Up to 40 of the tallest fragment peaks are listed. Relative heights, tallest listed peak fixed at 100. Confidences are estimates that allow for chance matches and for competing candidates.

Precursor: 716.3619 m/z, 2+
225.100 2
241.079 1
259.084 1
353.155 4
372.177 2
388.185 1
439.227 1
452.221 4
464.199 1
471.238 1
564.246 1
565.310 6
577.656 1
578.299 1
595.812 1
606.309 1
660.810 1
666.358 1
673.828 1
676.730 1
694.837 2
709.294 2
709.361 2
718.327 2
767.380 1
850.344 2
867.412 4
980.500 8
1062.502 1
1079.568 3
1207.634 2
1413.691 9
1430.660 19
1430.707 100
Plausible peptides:
1) SHQVLTGEELYR: firm
Monoisotopic mass: 1430.7154 Da; Explained intensity: 19%; Backbone bonds with an ion: 6 of 11; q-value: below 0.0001
Identified fragments:
- y5+, 709.361
- y7+, 867.412
- y8+, 980.500
- y9+, 1079.568
- y10+, 1207.634
- b2+, 225.100
- b3+, 353.155
- b4+, 452.221
- b5+, 565.310
- b6+, 666.358
- y10-NH3++, 595.812

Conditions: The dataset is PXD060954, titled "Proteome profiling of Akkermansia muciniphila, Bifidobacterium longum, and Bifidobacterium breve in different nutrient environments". The biological material was derived from Akkermansia muciniphila ATCC BAA-835. Recorded for this sample: strain: ATCC BAA-835; treatment: monoculture; medium: BHI base medium; material: cell pellet; time: 24 h. The peptides result from digestion with trypsin. Measurements were performed with timsTOF Pro as the instrument.